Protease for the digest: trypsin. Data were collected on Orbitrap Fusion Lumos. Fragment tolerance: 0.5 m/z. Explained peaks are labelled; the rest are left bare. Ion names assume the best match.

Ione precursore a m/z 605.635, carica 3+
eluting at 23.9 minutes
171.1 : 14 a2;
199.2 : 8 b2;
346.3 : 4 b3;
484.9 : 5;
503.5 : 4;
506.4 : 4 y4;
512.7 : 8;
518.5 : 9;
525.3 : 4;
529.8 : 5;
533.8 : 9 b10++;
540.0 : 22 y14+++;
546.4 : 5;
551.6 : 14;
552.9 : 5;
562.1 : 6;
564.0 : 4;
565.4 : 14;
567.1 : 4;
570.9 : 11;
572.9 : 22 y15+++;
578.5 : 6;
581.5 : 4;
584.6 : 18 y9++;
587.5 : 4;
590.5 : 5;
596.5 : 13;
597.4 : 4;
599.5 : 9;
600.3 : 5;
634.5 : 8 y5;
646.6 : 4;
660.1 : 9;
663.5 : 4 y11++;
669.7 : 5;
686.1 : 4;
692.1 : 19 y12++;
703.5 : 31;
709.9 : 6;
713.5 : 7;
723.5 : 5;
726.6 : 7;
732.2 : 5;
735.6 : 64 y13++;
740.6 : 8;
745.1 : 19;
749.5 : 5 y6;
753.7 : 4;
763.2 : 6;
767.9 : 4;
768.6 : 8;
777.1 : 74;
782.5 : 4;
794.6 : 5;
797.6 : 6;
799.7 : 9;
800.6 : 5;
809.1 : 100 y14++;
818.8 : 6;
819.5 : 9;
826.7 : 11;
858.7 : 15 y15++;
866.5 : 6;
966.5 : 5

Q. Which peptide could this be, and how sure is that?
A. VVM[+15.9949]SGGTM[+15.9949]RDDKAFLR
Confidence in the match: firm

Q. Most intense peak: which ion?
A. Peak at m/z 809.1, assigned y14++: the last 14 residues (MSGGTMRDDKAFLR), charge 2+.

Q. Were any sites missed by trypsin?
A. Yes; the enzyme missed 2, after R9 and K12.